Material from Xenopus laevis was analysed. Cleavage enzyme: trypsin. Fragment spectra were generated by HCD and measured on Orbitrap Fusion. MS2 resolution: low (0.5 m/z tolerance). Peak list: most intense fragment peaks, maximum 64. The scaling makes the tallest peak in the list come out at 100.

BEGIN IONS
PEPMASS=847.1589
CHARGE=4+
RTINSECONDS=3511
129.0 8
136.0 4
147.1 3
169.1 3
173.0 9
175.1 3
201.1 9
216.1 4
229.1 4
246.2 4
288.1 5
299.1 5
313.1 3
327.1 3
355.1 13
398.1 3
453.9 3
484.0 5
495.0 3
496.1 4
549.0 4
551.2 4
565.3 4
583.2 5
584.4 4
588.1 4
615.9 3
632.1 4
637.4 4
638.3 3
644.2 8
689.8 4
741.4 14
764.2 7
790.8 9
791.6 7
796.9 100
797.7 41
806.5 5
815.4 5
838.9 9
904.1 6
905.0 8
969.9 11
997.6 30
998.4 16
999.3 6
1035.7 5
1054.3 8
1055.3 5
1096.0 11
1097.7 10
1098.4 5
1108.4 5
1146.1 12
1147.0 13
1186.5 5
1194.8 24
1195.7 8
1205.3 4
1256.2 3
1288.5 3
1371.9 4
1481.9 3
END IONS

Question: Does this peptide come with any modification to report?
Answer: No, nothing to report.

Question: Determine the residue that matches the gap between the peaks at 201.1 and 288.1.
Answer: The interval measures 87.0 and matches serine (S), residue mass 87.0.

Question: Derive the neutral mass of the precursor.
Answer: Applying (m/z − 1.00728) × 4 yields 3384.606 Da.

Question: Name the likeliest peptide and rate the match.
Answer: SLSQPMPAGEPPSLGENPDGLSQEQLEHRER (99%)

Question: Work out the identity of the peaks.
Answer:
mz,ion
796.9,y21+++
997.6,y17++
1194.8,y21++
741.4,b7
1097.7,y19++
173.0,a2
201.1,b2
790.8,y21-H2O+++
644.2,b6
1054.3,y18++
288.1,b3
1371.9,y25++
175.1,y1
398.1,b4-H2O
1481.9,y12

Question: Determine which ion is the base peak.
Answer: What appears at m/z 796.9 is y21+++, namely the last 21 residues (PPSLGENPDGLSQEQLEHRER), charge 3+.

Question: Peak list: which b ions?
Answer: b2, b3, b6 and b7.

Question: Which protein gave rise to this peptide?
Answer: B-cell CLL/lymphoma 9 protein isoform X1 (bcl9.S, A0A1L8H5D8), residues 391 to 421.

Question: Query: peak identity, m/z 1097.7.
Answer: m/z 1097.7 is due to y19++, that is, the last 19 residues (SLGENPDGLSQEQLEHRER), charge 2+.